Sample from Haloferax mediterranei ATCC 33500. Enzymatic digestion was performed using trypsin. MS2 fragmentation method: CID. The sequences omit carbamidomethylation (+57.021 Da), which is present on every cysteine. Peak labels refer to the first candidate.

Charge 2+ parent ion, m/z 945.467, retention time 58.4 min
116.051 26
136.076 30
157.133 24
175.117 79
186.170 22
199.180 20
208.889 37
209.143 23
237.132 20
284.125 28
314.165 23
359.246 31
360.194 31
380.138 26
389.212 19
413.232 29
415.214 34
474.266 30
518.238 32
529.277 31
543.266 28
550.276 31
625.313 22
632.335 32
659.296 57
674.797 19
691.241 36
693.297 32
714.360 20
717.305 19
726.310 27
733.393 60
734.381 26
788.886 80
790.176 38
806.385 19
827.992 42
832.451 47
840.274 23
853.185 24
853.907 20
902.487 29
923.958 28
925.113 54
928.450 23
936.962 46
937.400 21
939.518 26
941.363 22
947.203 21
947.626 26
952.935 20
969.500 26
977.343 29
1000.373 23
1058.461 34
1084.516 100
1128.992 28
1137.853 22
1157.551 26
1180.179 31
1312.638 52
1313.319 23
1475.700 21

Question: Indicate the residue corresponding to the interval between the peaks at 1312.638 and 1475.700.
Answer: Gap: 163.062 | Match: tyrosine (Y) | Residue mass: 163.063

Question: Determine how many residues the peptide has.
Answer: Number of residues: 17.

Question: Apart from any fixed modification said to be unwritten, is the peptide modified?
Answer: No, nothing to report.

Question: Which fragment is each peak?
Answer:
y1	175.117
y3	359.246
y4	474.266
y6	632.335
y7	733.393
y8	832.451
y9	969.500
y10	1084.516
y12	1312.638
y13	1475.700
y14(2+)	788.886
b3	314.165
b4	415.214
b6	693.297
b7	806.385
b9	1058.461
b10	1157.551
a2	157.133
prec-17(2+)	936.962
Imm-Y	136.076

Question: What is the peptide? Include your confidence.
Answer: LAETYDIDHVTTGDALR (prob. 99%)

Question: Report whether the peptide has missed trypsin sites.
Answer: Zero missed sites.

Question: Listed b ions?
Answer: b3, b4, b6, b7, b9 and b10.

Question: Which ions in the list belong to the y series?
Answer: y1, y3, y4, y6, y7, y8, y9, y10, y12, y13 and y14.

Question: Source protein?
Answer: Adenylate kinase (adk, M0ISQ8), residues 26 to 42.